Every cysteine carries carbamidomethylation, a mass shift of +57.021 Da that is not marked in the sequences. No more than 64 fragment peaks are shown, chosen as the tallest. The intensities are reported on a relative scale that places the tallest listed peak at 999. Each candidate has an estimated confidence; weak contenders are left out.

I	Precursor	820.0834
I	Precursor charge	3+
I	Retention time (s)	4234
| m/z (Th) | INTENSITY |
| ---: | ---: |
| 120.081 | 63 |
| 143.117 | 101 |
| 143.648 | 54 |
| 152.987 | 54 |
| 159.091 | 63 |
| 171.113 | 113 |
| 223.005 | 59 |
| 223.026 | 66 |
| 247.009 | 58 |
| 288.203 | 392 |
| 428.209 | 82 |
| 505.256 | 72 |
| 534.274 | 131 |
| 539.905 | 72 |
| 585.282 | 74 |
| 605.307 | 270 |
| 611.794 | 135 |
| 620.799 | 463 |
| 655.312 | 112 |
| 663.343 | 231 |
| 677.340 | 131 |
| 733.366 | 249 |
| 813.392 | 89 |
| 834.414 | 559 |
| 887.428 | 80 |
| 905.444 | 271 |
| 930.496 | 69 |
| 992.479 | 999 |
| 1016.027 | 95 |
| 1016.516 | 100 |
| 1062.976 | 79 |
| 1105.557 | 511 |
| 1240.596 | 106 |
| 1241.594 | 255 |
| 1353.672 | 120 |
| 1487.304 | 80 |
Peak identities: 288.203 (y2 +LR); 534.274 (y4 +MD); 605.307 (y5 +A); 733.366 (y6 +Q); 834.414 (y7 +T); 905.444 (y8 +A); 992.479 (y9 +S); 1105.557 (y10 +L); 1016.027 (y19^2+); 171.113 (b2 +GL); 428.209 (b5 +ADA); 585.282 (b12^2+); 1240.596 (b13 +A); 620.799 (b13^2+); 1353.672 (b14 +L); 677.340 (b14^2+); 887.428 (y8-H2O); 611.794 (b13-H2O^2+); 143.117 (a2)
Best hit: GLADASGPRDTQALLSATQAMDLR (99%)
Backbone bonds with an ion: 12 of 23 | Protein match: Solute carrier family 26 member 6 (SLC26A6, Q9BXS9) | Organism: Homo sapiens

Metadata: The sample comes from Homo sapiens. Sample conditions: extract: K-GG peptide immunoprecipitation; dose: 1 mg protein input. Proteolytic enzyme: trypsin. Fragmentation by HCD.